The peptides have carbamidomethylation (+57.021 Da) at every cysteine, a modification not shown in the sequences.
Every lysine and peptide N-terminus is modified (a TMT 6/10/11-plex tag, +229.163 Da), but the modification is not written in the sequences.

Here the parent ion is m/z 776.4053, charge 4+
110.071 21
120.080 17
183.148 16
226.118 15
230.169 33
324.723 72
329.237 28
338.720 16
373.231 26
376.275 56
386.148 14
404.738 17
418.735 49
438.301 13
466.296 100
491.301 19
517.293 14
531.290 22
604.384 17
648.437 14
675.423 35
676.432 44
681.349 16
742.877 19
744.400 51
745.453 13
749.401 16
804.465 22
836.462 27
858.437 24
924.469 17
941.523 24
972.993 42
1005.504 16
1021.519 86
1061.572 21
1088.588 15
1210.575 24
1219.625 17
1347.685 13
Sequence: VHPICPQPPYTVHQMFHEALDK - 0.99
Mass error: -2.1 ppm
Share of listed intensity explained: 74%
Bonds covered: 17 of 21
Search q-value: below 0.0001
Organism: Felis catus
Measured neutral mass: 3101.592 Da
Identified fragments:
110.071  immonium H
120.080  immonium F
226.118  internal PQ
230.169  intact tag
329.237  b1
338.720  b4^2
376.275  y1
386.148  internal CPQ
418.735  b5^2
438.301  a2
466.296  b2
491.301  y2
531.290  b7^2
604.384  y3
648.437  a4
675.423  y4
676.432  b4
681.349  y15^3
742.877  y10^2
804.465  y5
836.462  b5
924.469  y13^2
941.523  y6
972.993  y14^2
1021.519  y15^2
1061.572  b7
1088.588  y7
1219.625  y8
1347.685  y9

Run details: Sample source (organism): Felis catus. Sample conditions: material: kidney cortex. Protein cleavage by trypsin. Measurements were performed with Orbitrap Fusion Lumos as the instrument.